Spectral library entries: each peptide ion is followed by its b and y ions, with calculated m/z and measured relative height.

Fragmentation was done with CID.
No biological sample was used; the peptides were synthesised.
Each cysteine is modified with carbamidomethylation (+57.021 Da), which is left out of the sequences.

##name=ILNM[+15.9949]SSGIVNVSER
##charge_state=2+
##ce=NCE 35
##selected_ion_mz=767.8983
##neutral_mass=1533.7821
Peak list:
227.175; 0.020 "b2"
304.162; 0.050 "y2"
341.218; 0.060 "b3"
391.194; 0.600 "y3"
480.759; 0.020 "y9++"
488.254; 0.120 "b4"
490.262; 0.230 "y4"
575.286; 0.060 "b5"
597.793; 0.030 "y11++"
604.305; 0.960 "y5"
654.814; 0.860 "y12++"
662.318; 0.060 "b6"
703.373; 1.000 "y6"
711.356; 0.140 "y13++"
719.339; 0.070 "b7"
816.457; 0.190 "y7"
832.423; 0.240 "b8"
873.479; 0.600 "y8"
931.492; 0.320 "b9"
960.511; 0.520 "y9"
1045.535; 0.110 "b10"
1047.543; 0.590 "y10"
1144.603; 0.500 "b11"
1194.578; 0.160 "y11"
1231.635; 0.040 "b12"
1308.621; 0.140 "y12"
1360.678; 0.050 "b13"

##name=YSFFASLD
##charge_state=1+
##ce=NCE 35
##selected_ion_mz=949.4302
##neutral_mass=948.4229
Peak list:
398.171; 0.057 "b3"
405.198; 0.038 "y4"
545.239; 0.076 "b4"
552.266; 0.151 "y5"
616.277; 0.283 "b5"
699.335; 0.170 "y6"
703.309; 0.208 "b6"
816.393; 1.000 "b7"

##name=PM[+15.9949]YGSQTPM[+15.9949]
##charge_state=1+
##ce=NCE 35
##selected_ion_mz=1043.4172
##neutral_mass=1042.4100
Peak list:
364.154; 0.036 "y3"
408.159; 0.071 "b3"
465.180; 0.089 "b4"
492.212; 0.054 "y4"
552.212; 0.089 "b5"
579.244; 0.018 "y5"
636.266; 0.036 "y6"
680.271; 0.447 "b6"
781.319; 1.000 "b7"
799.329; 0.214 "y7"
878.371; 0.107 "b8"
946.365; 0.036 "y8"

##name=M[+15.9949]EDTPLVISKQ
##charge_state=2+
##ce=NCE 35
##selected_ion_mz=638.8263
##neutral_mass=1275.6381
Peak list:
275.171; 0.100 "y2"
277.085; 0.120 "b2"
344.224; 0.040 "y6++"
362.203; 0.950 "y3"
392.112; 0.160 "b3"
392.750; 0.030 "y7++"
443.274; 0.010 "y8++"
475.287; 1.000 "y4"
493.160; 0.390 "b4"
500.787; 0.030 "y9++"
565.792; 0.290 "b10++"
574.356; 0.290 "y5"
590.213; 0.030 "b5"
687.440; 0.030 "y6"
703.297; 0.120 "b6"
784.493; 0.830 "y7"
802.365; 0.600 "b7"
885.540; 0.190 "y8"
915.449; 0.870 "b8"
1000.567; 0.200 "y9"
1002.481; 0.170 "b9"
1129.610; 0.130 "y10"
1130.576; 0.160 "b10"

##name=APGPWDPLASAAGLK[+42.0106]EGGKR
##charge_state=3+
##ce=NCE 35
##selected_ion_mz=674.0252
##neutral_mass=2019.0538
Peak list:
226.119; 0.010 "b3"
323.171; 0.010 "b4"
358.706; 0.010 "y6++"
360.235; 0.010 "y3"
415.248; 0.020 "y7++"
417.257; 0.070 "y4"
443.759; 0.060 "y8++"
479.277; 0.040 "y9++"
509.251; 0.020 "b5"
514.796; 0.020 "y10++"
546.299; 0.080 "y5"
558.312; 0.040 "y11++"
593.831; 0.060 "y12++"
624.278; 0.070 "b6"
650.373; 1.000 "y13++"
698.899; 0.510 "y14++"
716.405; 0.090 "y6"
721.330; 0.020 "b7"
756.412; 0.210 "y15++"
802.409; 0.010 "b16++"
829.489; 0.040 "y7"
830.920; 0.020 "b17++"
834.414; 0.040 "b8"
849.452; 0.290 "y16++"
886.510; 0.120 "y8"
897.979; 0.300 "y17++"
905.452; 0.070 "b9"
926.489; 0.970 "y18++"
957.548; 0.070 "y9"
975.016; 0.040 "y19++"
992.484; 0.020 "b10"
1028.585; 0.020 "y10"
1063.521; 0.020 "b11"
1115.617; 0.020 "y11"
1134.558; 0.020 "b12"
1191.579; 0.020 "b13"
1304.663; 0.010 "b14"
1396.791; 0.010 "y14"

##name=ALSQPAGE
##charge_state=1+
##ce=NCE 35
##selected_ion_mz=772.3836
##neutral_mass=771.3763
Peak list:
276.119; 0.020 "y3"
373.172; 1.000 "y4"
400.219; 0.040 "b4"
497.272; 0.040 "b5"
501.230; 0.060 "y5"
568.309; 0.100 "b6"
588.262; 0.120 "y6"
625.330; 0.130 "b7"

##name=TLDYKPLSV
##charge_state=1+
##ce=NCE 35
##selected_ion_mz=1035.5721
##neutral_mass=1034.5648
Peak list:
330.166; 0.450 "b3"
415.255; 0.290 "y4"
493.229; 0.630 "b4"
543.350; 0.180 "y5"
621.324; 0.340 "b5"
706.413; 1.000 "y6"
718.377; 0.060 "b6"
821.440; 0.180 "y7"
831.461; 0.470 "b7"
918.493; 0.610 "b8"

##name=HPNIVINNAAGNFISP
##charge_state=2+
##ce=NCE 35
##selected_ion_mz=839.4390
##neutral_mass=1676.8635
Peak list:
462.246; 0.010 "b4"
463.255; 0.010 "y4"
561.314; 0.040 "b5"
608.315; 0.020 "b12++"
634.320; 0.010 "y6"
674.398; 0.060 "b6"
681.849; 0.440 "b13++"
705.357; 0.020 "y7"
738.391; 0.520 "b14++"
776.394; 0.020 "y8"
781.907; 1.000 "b15++"
788.441; 0.020 "b7"
890.437; 0.010 "y9"
902.484; 0.020 "b8"
973.521; 0.070 "b9"
1004.480; 0.040 "y10"
1044.558; 0.090 "b10"
1101.580; 0.020 "b11"
1117.564; 0.030 "y11"
1215.623; 0.060 "b12"
1216.632; 0.050 "y12"
1362.691; 0.050 "b13"
1475.775; 0.130 "b14"

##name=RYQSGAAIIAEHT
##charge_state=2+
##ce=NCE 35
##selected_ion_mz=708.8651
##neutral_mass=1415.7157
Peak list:
257.124; 0.121 "y2"
320.172; 0.017 "b2"
367.683; 0.052 "b7++"
386.167; 0.034 "y3"
424.225; 0.034 "b8++"
448.230; 0.017 "b3"
457.204; 0.121 "y4"
480.767; 0.069 "b9++"
516.285; 0.086 "b10++"
570.288; 0.121 "y5"
580.807; 0.034 "b11++"
592.284; 0.017 "b5"
630.815; 0.086 "y12++"
649.336; 0.914 "b12++"
663.321; 0.052 "b6"
683.372; 0.034 "y6"
734.358; 0.086 "b7"
754.409; 0.017 "y7"
847.442; 0.362 "b8"
960.526; 0.414 "b9"
1031.563; 0.310 "b10"
1160.606; 1.000 "b11"

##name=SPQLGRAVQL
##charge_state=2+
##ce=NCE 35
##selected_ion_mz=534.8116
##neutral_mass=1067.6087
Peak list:
260.160; 0.150 "y2"
313.151; 0.040 "b3"
359.229; 0.020 "y3"
405.235; 0.040 "b8++"
426.235; 0.180 "b4"
430.266; 0.020 "y4"
442.769; 0.140 "y8++"
469.264; 1.000 "b9++"
483.256; 0.020 "b5"
491.296; 0.110 "y9++"
586.367; 0.020 "y5"
639.357; 0.050 "b6"
643.389; 0.380 "y6"
710.394; 0.080 "b7"
756.473; 0.150 "y7"
809.463; 0.530 "b8"
884.531; 0.040 "y8"
937.521; 0.010 "b9"

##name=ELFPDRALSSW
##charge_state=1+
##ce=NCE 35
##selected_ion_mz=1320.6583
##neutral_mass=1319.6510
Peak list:
719.383; 1.000 "y6"
758.383; 0.100 "b6"
829.420; 0.030 "b7"
834.410; 0.020 "y7"
931.463; 0.130 "y8"
942.504; 0.050 "b8"
1029.536; 0.060 "b9"
1078.532; 0.100 "y9"
1116.568; 0.430 "b10"
1191.616; 0.660 "y10"

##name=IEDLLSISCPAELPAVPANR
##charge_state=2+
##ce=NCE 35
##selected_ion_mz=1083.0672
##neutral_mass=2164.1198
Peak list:
358.161; 0.010 "b3"
457.252; 1.000 "y4"
471.245; 0.020 "b4"
556.320; 0.060 "y5"
584.329; 0.030 "b5"
627.357; 0.030 "y6"
671.361; 0.050 "b6"
724.410; 0.980 "y7"
784.445; 0.080 "b7"
837.494; 0.300 "y8"
847.948; 0.040 "y16++"
871.477; 0.030 "b8"
904.490; 0.020 "y17++"
966.537; 0.060 "y9"
1031.508; 0.070 "b9"
1037.574; 0.020 "y10"
1128.561; 0.020 "b10"
1134.627; 0.420 "y11"
1199.598; 0.030 "b11"
1294.657; 0.200 "y12"
1328.640; 0.110 "b12"
1381.689; 0.460 "y13"
1441.724; 0.230 "b13"
1494.773; 0.070 "y14"
1581.805; 0.100 "y15"
1609.814; 0.040 "b15"
1708.883; 0.460 "b16"
1923.000; 0.010 "y18"